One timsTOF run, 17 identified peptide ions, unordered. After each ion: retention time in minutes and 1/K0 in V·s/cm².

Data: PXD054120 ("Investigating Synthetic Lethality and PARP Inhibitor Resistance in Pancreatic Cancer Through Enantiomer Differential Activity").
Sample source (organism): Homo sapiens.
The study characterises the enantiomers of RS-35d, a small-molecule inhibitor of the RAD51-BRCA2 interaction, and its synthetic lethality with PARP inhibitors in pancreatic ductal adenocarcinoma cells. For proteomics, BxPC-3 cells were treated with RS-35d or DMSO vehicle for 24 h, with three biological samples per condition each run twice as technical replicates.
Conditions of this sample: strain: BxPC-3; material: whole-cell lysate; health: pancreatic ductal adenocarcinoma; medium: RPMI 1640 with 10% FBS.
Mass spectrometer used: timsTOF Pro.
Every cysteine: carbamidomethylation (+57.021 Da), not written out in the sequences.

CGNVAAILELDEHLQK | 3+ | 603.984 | 39.6 min | 0.918
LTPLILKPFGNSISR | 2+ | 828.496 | 40.7 min | 1.125
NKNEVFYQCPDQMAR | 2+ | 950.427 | 25.1 min | 1.104
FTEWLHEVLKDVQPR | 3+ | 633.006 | 44.3 min | 0.905
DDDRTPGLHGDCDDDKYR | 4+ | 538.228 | 16.7 min | 0.827
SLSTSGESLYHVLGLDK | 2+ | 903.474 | 42.9 min | 1.196
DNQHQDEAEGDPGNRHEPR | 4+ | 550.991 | 7.8 min | 0.821
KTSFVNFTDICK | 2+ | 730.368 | 31.9 min | 1.010
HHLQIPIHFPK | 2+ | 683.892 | 28.1 min | 1.031
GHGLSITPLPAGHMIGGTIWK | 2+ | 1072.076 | 40.0 min | 1.227
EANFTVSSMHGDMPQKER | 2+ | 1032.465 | 23.0 min | 1.176
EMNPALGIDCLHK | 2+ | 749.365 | 30.5 min | 1.021
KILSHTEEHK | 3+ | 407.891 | 6.6 min | 0.745
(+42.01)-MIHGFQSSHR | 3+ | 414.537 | 22.2 min | 0.726
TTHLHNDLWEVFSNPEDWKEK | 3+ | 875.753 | 40.9 min | 1.025
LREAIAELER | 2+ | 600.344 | 24.1 min | 0.937
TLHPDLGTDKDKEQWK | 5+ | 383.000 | 20.2 min | 0.745